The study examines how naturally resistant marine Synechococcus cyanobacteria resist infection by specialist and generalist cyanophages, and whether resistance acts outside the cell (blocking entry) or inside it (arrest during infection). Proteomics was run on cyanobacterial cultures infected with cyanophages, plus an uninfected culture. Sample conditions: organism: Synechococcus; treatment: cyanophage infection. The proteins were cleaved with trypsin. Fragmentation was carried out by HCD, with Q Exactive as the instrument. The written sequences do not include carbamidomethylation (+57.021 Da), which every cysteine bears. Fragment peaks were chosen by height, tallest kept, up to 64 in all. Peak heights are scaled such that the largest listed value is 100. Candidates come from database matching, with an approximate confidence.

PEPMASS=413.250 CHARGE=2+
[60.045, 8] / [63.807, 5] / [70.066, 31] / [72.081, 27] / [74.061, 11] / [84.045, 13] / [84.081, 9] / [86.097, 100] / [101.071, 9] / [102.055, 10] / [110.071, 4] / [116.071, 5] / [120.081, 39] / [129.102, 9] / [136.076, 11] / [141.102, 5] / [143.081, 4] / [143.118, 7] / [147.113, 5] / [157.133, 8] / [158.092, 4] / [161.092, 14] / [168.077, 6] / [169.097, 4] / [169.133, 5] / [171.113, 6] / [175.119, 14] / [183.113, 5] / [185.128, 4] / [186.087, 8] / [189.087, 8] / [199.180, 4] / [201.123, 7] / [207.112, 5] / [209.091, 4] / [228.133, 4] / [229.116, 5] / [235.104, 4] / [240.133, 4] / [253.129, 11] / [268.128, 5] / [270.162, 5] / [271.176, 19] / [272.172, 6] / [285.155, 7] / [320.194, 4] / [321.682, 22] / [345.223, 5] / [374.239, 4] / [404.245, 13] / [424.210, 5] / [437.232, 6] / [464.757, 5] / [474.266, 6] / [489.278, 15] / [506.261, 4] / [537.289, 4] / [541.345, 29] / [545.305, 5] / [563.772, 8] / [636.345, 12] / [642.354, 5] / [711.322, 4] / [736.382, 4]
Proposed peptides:
  QGVPVAVR, 90%
PTMs: none
Molecular formula: C36H64N12O10
Explained intensity: 29%
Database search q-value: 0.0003
Order taken from the database: Q1-G2, P4-V5, A6-V7
Matched peaks: 70.066 imm. P; 541.345 y5; 72.081 imm. V; 271.176 y5 2+; 175.119 y1; 404.245 p-H2O 2+; 84.045 imm. Q-NH3; 101.071 a1; 186.087 b2; 285.155 b3; 168.077 b2-H2O; 345.223 y3; 268.128 b3-NH3; 158.092 a2